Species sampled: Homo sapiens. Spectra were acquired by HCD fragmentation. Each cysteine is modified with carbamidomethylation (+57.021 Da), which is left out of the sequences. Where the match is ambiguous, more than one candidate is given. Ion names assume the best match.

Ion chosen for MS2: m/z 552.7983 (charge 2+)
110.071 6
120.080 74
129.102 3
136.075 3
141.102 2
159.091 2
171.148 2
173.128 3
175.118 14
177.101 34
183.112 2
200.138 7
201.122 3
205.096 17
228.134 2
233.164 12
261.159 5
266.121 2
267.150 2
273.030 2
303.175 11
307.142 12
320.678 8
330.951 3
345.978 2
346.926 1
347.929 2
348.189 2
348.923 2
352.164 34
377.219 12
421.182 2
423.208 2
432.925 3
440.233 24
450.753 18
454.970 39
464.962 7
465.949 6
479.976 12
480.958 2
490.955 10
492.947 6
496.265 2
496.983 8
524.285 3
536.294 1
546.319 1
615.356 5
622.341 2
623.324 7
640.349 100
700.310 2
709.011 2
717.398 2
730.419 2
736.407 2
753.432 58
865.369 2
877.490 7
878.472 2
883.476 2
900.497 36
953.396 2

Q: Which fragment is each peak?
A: imm. H at 110.071 | imm. F at 120.080 | internal-LS-CO at 173.128 | y1 at 175.118 | a2 at 177.101 | internal-LS-H2O at 183.112 | internal-LS at 201.122 | b2 at 205.096 | internal-FL-CO at 233.164 | internal-FL at 261.159 | internal-HQ at 266.121 | y2 at 303.175 | y5++ at 320.678 | internal-FLS at 348.189 | b3 at 352.164 | y6++ at 377.219 | y3-NH3 at 423.208 | y3 at 440.233 | y7++ at 450.753 | y8++ at 524.285 | y4-NH3 at 536.294 | y5-H2O at 622.341 | y5-NH3 at 623.324 | y5 at 640.349 | y6-NH3 at 736.407 | y6 at 753.432 | y7-NH3 at 883.476 | y7 at 900.497

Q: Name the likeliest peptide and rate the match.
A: GFFLSLHQR
Reliability: 0.99
Other candidates: none in contention

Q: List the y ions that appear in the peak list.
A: y1, y2, y3, y5, y6, y7 and y8.

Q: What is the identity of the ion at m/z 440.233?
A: The peak at m/z 440.233 is assigned to y3, which represents the last 3 residues (HQR), charge 1+.